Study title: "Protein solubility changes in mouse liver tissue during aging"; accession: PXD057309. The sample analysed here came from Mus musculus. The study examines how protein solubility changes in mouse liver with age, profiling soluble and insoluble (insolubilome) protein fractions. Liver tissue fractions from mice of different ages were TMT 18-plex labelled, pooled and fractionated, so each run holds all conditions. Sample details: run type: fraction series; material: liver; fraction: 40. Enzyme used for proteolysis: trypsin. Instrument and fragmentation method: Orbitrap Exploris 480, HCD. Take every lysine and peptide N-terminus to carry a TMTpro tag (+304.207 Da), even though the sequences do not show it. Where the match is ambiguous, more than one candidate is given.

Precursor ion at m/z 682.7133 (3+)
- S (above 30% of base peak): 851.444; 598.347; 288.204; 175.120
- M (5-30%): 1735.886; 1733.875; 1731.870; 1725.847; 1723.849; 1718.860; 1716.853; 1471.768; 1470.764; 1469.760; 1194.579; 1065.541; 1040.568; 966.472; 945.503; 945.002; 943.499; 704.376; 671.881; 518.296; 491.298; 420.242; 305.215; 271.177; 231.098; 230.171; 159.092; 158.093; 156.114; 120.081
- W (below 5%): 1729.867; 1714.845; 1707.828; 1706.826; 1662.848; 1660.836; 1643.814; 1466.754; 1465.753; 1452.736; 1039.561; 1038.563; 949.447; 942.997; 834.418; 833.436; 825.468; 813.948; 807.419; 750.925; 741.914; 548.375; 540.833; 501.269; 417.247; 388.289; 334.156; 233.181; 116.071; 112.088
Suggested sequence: DKEVDFWTELR (confidence 0.99)
Modified residues: only the fixed ones | Theoretical neutral mass: 2045.1079 Da | Mass error: +5.0 ppm | Explained intensity: 63% | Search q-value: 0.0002 | Observed mass: 2045.118 Da
Assigned peaks: 175.120 (y1) | 288.204 (y2) | 417.247 (y3) | 518.296 (y4) | 704.376 (y5) | 851.444 (y6) | 966.472 (y7) | 1065.541 (y8) | 1194.579 (y9) | 813.948 (y10^2) | 420.242 (b1) | 491.298 (b3^2) | 540.833 (b4^2) | 598.347 (b5^2) | 671.881 (b6^2) | 158.093 (y1-NH3) | 271.177 (y2-NH3) | 501.269 (y4-NH3) | 833.436 (y6-H2O) | 834.418 (y6-NH3) | 949.447 (y7-NH3) | 231.098 (int TE) | 334.156 (int FW) | 112.088 (Imm-R-NH3) | 120.081 (Imm-F) | 159.092 (Imm-W) | 305.215 (intact tag)